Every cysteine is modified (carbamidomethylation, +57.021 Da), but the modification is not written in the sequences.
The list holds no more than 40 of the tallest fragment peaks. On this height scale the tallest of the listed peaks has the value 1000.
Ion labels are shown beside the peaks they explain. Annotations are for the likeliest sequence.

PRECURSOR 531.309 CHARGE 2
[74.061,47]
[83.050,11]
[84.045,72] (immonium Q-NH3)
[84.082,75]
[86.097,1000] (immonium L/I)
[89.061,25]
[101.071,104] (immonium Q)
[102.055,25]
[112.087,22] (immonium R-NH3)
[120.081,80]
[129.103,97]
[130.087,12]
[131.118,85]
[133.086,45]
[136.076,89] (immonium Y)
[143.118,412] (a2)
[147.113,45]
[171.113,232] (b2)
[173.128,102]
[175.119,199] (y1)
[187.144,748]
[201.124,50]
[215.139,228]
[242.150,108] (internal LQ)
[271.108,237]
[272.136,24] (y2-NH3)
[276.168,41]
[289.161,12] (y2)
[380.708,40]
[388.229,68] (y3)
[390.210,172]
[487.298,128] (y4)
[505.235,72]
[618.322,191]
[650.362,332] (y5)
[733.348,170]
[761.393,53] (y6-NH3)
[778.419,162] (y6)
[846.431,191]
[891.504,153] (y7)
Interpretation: AVLQYVVNR (99%)
Mods: none | Elemental formula: C48H80N14O13 | Bonds covered: 7 of 8 | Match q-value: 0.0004 | Protein: adenylate cyclase (LMXM_17_0200, E9ARD7) | Protein positions: 190-198 | Protein's organism: Leishmania mexicana | Residues whose order the peaks leave open: A1-V2
Probable second peptide in the scan: TLLDIDNTR (2+, m/z 530.79): b2 215.139, y2 276.168, y3 390.210, y4 505.235, y5 618.322, y6 733.348, y7 846.431

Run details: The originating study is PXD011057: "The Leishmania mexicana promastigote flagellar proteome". The sample was taken from Leishmania mexicana MHOM/GT/2001/U1103. The study defines the protein composition of the Leishmania mexicana promastigote flagellum. Promastigotes were deflagellated by calcium shock and mechanical shearing; isolated flagella and deflagellated cell bodies were each split into detergent-soluble and detergent-insoluble fractions, and the four fractions were compared by label-free spectral index quantitation (SINQ) to find proteins enriched in each. Sample details: run type: fraction series; time: promastigote stage; material: deflagellated cell bodies; extract: detergent-soluble (1% octylglucoside supernatant); fraction: gel slice 3. The digestion used trypsin. Note that the instrument was Q Exactive.